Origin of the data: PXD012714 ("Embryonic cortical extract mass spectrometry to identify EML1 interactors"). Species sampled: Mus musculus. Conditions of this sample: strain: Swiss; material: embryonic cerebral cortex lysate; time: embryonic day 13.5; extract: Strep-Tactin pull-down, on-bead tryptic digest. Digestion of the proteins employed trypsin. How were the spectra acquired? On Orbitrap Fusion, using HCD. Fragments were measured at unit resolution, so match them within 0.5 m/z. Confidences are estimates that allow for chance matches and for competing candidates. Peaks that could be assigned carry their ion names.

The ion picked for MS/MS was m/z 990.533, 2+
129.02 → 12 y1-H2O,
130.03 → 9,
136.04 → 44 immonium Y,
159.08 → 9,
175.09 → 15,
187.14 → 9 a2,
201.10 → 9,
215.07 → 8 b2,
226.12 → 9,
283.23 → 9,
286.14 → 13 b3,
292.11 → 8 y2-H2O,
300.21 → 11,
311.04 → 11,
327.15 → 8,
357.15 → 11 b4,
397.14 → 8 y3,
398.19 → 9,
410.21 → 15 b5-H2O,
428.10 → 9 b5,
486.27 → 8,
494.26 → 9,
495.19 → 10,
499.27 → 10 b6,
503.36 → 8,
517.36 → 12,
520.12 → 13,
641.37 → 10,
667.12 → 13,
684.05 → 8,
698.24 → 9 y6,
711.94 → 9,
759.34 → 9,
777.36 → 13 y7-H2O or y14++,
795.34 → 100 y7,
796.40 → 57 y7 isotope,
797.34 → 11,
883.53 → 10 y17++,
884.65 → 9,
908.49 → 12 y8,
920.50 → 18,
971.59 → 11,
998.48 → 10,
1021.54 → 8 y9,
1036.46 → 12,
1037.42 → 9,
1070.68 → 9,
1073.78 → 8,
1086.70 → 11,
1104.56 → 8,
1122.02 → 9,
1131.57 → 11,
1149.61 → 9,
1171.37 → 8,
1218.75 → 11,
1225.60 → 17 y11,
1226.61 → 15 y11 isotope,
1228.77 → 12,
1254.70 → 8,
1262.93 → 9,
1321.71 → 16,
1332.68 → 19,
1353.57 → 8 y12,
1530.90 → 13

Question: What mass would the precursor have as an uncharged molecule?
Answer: Neutral mass: 1979.051 Da; formula: (m/z − 1.00728) × 2.

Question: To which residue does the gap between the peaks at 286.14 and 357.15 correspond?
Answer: Measured gap 71.01 versus residue mass 71.04: a match to alanine (A).

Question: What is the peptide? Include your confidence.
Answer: TLAAAAQQGFLLPPGFSYK
Probability: 99%

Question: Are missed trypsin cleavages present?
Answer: None.